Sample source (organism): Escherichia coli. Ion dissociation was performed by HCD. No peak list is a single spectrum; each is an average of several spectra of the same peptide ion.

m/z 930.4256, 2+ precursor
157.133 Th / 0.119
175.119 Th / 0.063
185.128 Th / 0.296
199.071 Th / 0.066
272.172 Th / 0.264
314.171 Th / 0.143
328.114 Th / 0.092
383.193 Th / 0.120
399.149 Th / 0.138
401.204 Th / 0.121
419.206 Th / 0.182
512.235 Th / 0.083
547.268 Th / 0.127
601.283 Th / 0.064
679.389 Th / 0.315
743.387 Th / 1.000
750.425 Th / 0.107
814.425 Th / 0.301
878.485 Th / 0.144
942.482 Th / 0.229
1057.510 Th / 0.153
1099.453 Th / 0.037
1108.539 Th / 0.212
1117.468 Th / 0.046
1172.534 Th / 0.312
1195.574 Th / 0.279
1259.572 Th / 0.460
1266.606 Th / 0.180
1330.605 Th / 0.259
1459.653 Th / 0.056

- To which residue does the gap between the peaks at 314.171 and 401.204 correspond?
  The step is 87.033; serine (S) has residue mass 87.032 and matches it.

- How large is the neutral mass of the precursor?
  (m/z − 1.00728) × 2 = 1858.837 Da.

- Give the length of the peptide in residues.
  A total of 17 residues.

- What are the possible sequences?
  LAESEASN(deam)DQAPVQM(ox)PR
Probability correct: 0.99
Runners-up: nothing close

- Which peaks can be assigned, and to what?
  * 743.387 = y6
* 1259.572 = y11
* 679.389 = y6-CH4SO
* 1172.534 = y10
* 814.425 = y7
* 185.128 = b2
* 1195.574 = y11-CH4SO
* 272.172 = y2
* 1330.605 = y12
* 942.482 = y8
* 1108.539 = y10-CH4SO
* 419.206 = y3
* 1266.606 = y12-CH4SO
* 1057.510 = y9
* 878.485 = y8-CH4SO
* 314.171 = b3
* 547.268 = y4
* 401.204 = b4
* 383.193 = b4-H2O
* 157.133 = a2
* 750.425 = y7-CH4SO
* 512.235 = b5-H2O
* 601.283 = b6
* 175.119 = y1
* 1459.653 = y13
* 1117.468 = b11
* 1099.453 = b11-H2O

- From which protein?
  Z-ring associated protein G (zapG, P0ADW3), residues 99 to 115.